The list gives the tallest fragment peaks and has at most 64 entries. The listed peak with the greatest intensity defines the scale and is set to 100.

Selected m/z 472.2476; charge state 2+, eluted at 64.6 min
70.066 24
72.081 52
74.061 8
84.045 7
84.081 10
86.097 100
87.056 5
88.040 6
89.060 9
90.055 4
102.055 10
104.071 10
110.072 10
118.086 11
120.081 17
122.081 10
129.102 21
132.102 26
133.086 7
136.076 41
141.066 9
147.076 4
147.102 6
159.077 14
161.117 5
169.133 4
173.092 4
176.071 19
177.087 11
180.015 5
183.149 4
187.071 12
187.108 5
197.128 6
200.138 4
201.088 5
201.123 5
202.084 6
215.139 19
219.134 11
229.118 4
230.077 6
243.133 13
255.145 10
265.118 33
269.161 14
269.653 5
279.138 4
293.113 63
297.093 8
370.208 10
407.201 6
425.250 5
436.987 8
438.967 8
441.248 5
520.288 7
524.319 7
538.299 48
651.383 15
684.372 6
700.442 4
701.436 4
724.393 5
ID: YEIPATHL - 0.99
Modified residues: none
Formula: C44H66N10O13
Calculated mass: 942.4811 Da
Matched intensity: 55%
Cleavages seen: 6 of 7
Protein match: F-box/LRR-repeat protein 3 (FBXL3, Q9UKT7)
Organism: Homo sapiens
Residues whose order the peaks leave open: Y1-E2
Fragment matches: 86.10 imm(L/I); 293.11 b2; 538.30 y5; 136.08 imm(Y); 265.12 a2; 132.10 y1; 70.07 imm(P); 215.14 int EI-CO; 651.38 y6; 269.16 y2; 243.13 int EI; 102.06 imm(E); 110.07 imm(H); 370.21 y3; 74.06 imm(T); 520.29 y5-H2O; 84.05 imm(E-H2O); 407.20 int PATH; 269.65 y5 2+; 441.25 y4; 173.09 int AT

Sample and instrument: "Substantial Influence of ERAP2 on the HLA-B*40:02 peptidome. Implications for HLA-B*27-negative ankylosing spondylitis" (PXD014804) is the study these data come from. Sampled organism(s): Homo sapiens. The peptides were analyzed without enzymatic digestion. Acquisition details: instrument Q Exactive, fragmentation HCD.